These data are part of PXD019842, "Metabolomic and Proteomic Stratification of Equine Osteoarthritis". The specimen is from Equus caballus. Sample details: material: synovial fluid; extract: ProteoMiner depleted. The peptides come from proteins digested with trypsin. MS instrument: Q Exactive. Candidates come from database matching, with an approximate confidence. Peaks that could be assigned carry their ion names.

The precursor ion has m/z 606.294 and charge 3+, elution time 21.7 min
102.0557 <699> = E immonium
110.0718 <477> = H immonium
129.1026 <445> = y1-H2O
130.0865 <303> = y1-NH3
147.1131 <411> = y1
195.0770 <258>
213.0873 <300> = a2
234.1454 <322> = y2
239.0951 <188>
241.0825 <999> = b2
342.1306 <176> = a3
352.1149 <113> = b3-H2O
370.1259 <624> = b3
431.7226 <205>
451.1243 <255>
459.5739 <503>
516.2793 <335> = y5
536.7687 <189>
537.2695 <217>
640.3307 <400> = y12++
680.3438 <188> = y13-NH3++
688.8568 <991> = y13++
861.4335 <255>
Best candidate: [Gln->pyro-Glu]-QEEAPGHRPTTNPNASK
Estimated probability: 90%
Formula: C75H117N25O28; Theoretical neutral mass: 1815.8500 Da; Share of listed intensity explained: 77%; Bonds covered: 7 of 16; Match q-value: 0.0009; Protein's organism: Equus caballus; Measured neutral mass: 1815.860 Da; Order taken from the database: Q1-E2, G6-N12, P13-A15